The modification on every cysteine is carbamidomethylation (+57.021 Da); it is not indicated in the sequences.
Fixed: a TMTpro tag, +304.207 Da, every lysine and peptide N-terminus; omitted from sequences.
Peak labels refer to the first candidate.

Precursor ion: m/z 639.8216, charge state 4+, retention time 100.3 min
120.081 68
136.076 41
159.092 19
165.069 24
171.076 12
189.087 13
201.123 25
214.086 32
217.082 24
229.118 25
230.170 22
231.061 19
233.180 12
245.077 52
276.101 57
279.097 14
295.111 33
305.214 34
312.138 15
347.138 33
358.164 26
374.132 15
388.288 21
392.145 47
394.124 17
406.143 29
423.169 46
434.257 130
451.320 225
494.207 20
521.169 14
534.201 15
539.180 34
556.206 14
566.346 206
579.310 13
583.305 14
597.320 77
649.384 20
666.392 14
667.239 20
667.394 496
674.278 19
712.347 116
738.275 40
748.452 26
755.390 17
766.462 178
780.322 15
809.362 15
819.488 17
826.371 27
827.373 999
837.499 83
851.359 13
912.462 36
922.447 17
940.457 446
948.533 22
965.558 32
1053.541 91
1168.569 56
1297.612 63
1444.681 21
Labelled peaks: y1+ at 451.32; y2+ at 566.35; y3+ at 667.39; y4+ at 766.46; y5+ at 837.50; y6+ at 965.56; b1+ at 434.26; b2+ at 597.32; b3+ at 712.35; b4+ at 827.37; b5+ at 940.46; b6+ at 1053.54; b7+ at 1168.57; b8+ at 1297.61; b9+ at 1444.68; y3-H2O+ at 649.38; y4-H2O+ at 748.45; y5-H2O+ at 819.49; y6-NH3+ at 948.53; b2-H2O+ at 579.31; b4-H2O+ at 809.36; b5-H2O+ at 922.45; a5+ at 912.46; int(TD-CO) at 189.09; int(VT) at 201.12; int(TD) at 217.08; int(DL) at 229.12; int(DD) at 231.06; int(DE) at 245.08; int(M[+15.9949]Q) at 276.10; int(YD) at 279.10; int(FM[+15.9949]) at 295.11; int(M[+15.9949]QA) at 347.14; int(LDE) at 358.16; int(DEF-H2O) at 374.13; int(DEF) at 392.15; int(YDD) at 394.12; int(FM[+15.9949]Q) at 423.17; int(FM[+15.9949]QA) at 494.21; int(DEFM[+15.9949]) at 539.18; Imm-F at 120.08; Imm-Y at 136.08; whole tag at 305.21
ID: EYDDLLDEFM[+15.9949]QAVTDK - 99%
Formula: C100[13C]14H176N20[15N]4O39S
Monoisotopic mass: 2555.2598 Da
Mass error: -1.0 ppm
Matched intensity: 91%
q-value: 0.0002
Observed mass: 2555.257 Da
Residues the ladder does not order: none

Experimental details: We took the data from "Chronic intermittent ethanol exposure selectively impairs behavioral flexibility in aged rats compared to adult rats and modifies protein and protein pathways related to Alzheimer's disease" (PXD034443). Source species: Rattus norvegicus. Conditions of this sample: material: hippocampus; time: young adult (8 weeks old at start); tmt mix: ethanol gavage and water gavage rats; fraction: 17. Enzymatic digestion was performed using trypsin. Mass spectrometer used: Q Exactive HF.